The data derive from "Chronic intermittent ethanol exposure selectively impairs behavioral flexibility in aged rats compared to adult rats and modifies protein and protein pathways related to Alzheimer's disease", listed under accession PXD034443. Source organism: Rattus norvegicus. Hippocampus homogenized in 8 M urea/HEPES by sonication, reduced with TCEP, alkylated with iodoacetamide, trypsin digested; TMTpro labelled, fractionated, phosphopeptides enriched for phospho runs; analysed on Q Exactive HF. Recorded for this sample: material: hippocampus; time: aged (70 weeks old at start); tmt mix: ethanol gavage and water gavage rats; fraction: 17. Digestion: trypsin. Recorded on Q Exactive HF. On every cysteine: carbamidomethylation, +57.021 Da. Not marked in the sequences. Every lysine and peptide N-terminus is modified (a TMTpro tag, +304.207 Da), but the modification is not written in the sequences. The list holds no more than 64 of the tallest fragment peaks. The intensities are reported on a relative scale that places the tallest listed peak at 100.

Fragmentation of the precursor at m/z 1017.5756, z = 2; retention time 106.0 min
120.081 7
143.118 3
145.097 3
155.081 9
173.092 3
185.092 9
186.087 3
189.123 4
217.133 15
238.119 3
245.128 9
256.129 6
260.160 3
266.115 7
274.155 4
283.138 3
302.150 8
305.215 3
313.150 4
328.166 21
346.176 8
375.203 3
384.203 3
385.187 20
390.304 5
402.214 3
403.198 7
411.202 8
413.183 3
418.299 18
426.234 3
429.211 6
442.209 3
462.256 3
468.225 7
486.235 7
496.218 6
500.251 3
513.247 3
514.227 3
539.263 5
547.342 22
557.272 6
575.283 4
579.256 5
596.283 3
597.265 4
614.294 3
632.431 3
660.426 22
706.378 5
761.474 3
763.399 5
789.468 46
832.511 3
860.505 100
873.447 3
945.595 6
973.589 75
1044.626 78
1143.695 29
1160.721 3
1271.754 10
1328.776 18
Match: IEIEAIAVQGPFTTAGL
Probability: 99%
Monoisotopic mass: 2033.1369 Da; Precursor mass error: -0.1 ppm; Explained intensity: 80%; Protein: 2-iminobutanoate/2-iminopropanoate deaminase (Rida, P52759); Protein's organism: Rattus norvegicus; Observed mass: 2033.137 Da; Residues the ladder does not order: P11-F12, G16-L17
Identified fragments:
imm. F: 120.081
int TA-28: 145.097
int GP: 155.081
int TA: 173.092
int QG: 186.087
y2: 189.123
int PF-28: 217.133
int PF: 245.128
y3: 260.160
int QGP: 283.138
int GPF: 302.150
intact tag: 305.215
int PFT-18: 328.166
int PFT: 346.176
a1: 390.304
int GPFT: 403.198
b1: 418.299
y5: 462.256
b2: 547.342
int PFTTAG: 575.283
a3: 632.431
b3: 660.426
y7: 706.378
a4: 761.474
y8: 763.399
b4: 789.468
a5: 832.511
b5: 860.505
y9-18: 873.447
a6: 945.595
b6: 973.589
b7: 1044.626
b8: 1143.695
b9: 1271.754
b10: 1328.776